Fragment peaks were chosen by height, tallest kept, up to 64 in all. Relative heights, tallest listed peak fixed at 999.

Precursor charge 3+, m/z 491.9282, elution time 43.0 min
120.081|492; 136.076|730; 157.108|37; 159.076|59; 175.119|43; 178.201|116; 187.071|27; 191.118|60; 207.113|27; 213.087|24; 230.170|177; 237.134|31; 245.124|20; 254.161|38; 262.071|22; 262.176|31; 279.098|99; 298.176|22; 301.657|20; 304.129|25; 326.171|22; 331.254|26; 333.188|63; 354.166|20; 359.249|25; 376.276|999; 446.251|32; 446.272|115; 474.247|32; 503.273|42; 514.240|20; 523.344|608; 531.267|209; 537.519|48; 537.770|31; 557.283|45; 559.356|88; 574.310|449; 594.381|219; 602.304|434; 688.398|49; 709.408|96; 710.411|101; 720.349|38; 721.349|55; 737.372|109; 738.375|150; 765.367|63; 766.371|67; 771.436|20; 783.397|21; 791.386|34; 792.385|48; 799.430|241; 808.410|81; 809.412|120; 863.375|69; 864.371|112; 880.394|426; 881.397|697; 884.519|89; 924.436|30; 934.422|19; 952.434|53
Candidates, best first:
1) RPGYGAYDAFK(tmt)	almost certain
PTMs: a TMT 6/10/11-plex tag on K11; Formula: C66[13C]4H101N16[15N]O18; Theoretical neutral mass: 1472.7615 Da; Precursor error: +0.9 ppm; Bonds covered: 8 of 10; Protein match: Eukaryotic translation initiation factor 2 subunit 1 (Eif2s1, Q6ZWX6); Precursor neutral mass: 1472.763 Da; Residues the ladder does not order: R1-P2, G3-Y4
Assigned peaks:
376.276  y1 +K(tmt)
523.344  y2 +F
262.176  y2(2+)
594.381  y3 +A
709.408  y4 +D
254.161  b2 +RP
474.247  b4 +GY
531.267  b5 +G
602.304  b6 +A
301.657  b6(2+)
765.367  b7 +Y
880.394  b8 +D
359.249  y1-NH3
237.134  b2-NH3
514.240  b5-NH3
863.375  b8-NH3
446.251  a4
503.273  a5
574.310  a6
737.372  a7
159.076  int. DA-CO
187.071  int. DA
279.098  int. YD
120.081  imm F
136.076  imm Y
230.170  intact tag

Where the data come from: The sample under study is from Mus musculus. Recorded for this sample: run type: fraction series; material: liver; genotype: Hlcs floxed; time: 24 h fasted; tmt mix: eGFP-injected control and iCre-injected Hlcs liver knockout; fraction: 17. Enzyme: trypsin. The instrument in this experiment was Orbitrap Fusion Lumos; ions were fragmented by HCD.